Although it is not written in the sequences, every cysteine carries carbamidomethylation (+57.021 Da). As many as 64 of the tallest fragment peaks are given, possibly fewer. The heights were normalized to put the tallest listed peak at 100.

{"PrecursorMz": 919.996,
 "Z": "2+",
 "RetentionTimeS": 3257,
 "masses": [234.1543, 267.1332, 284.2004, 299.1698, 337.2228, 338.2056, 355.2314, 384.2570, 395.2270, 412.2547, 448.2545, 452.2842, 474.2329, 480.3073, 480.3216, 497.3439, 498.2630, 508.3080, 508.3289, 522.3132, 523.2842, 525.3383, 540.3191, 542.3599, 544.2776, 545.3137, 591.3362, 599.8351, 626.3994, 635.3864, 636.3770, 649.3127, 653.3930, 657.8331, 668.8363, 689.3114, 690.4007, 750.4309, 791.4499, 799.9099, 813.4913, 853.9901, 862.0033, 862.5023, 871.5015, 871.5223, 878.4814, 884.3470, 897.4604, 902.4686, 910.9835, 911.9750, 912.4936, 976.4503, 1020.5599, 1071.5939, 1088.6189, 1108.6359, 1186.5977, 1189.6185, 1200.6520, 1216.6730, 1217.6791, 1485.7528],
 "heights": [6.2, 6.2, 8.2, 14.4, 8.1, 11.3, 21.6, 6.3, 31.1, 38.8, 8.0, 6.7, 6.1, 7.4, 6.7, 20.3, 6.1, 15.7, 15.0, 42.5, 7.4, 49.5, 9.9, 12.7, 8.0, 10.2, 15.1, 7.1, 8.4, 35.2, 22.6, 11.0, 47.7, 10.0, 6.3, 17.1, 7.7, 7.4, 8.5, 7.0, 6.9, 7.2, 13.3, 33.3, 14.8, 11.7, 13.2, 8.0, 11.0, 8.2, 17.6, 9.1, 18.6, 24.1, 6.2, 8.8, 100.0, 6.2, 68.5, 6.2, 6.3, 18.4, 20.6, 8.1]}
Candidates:
- QLLGLQPISTVS(ph)PLHR (confident)
PTMs: phosphorylation on S12 | Theoretical neutral mass: 1837.9815 Da | Organism: Homo sapiens | Measured neutral mass: 1837.977 Da
What each peak is: 522.3132 y4, 689.3114 y5, 976.4503 y8, 1186.5977 y10, 657.8331 y11++, 355.2314 b3, 412.2547 b4, 525.3383 b5, 653.3930 b6, 591.3362 y5-H3PO4, 690.4007 y6-H3PO4, 791.4499 y7-H3PO4, 878.4814 y8-H3PO4, 1088.6189 y10-H3PO4, 1216.6730 y11-H3PO4, 649.3127 y11-NH3++, 750.4309 y14-H3PO4++, 337.2228 b3-H2O, 338.2056 b3-NH3, 395.2270 b4-NH3, 508.3080 b5-NH3, 635.3864 b6-H2O, 636.3770 b6-NH3, 384.2570 a4, 497.3439 a5, 910.9835 p-H2O++, 299.1698 internal GLQ, 452.2842 internal LQPI, 1217.6791 y11-H3PO4 isotope

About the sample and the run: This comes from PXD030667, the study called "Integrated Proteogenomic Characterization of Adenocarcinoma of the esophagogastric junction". The material is from Homo sapiens. The digestion used trypsin. What were the spectra measured on? autoflex.